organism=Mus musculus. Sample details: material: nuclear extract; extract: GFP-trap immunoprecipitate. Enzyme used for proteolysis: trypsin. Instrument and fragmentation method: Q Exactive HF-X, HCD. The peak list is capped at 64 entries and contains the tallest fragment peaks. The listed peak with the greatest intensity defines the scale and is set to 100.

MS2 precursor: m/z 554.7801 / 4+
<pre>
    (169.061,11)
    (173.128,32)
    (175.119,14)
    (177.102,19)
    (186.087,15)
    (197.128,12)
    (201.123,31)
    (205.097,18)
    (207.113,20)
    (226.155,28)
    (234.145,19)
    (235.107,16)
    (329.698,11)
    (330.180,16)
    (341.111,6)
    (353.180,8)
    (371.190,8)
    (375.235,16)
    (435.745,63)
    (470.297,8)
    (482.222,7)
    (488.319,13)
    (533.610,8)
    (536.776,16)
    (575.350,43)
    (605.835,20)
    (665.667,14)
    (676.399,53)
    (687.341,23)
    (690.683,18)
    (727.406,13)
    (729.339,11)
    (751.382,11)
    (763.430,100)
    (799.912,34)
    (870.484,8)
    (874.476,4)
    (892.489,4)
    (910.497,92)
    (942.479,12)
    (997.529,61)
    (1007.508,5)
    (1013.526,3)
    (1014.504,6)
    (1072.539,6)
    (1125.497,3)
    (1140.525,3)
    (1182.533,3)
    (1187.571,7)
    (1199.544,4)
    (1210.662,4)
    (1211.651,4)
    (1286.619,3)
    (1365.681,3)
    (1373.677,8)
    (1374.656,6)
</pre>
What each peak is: 177.10 [a2]; 205.10 [b2]; 234.15 [y2]; 435.75 [y7++]; 533.61 [y14+++]; 536.78 [y9++]; 687.34 [y12++]; 751.38 [y13++]; 799.91 [y14++]; 870.48 [y7]; 942.48 [y17++]; 1072.54 [y9]; 1187.57 [y10]; 1373.68 [y12]
Possible peptides:
1. FGQGDLPKSVDSDFRSVFSK [0.99]
Mods: none
Error: +0.2 ppm
Share of listed intensity explained: 25%
Taxon: Mus musculus
Order not shown by the fragments: F1-G2, G4-L6, S9-V10, S12-D13, F14-F18, S19-K20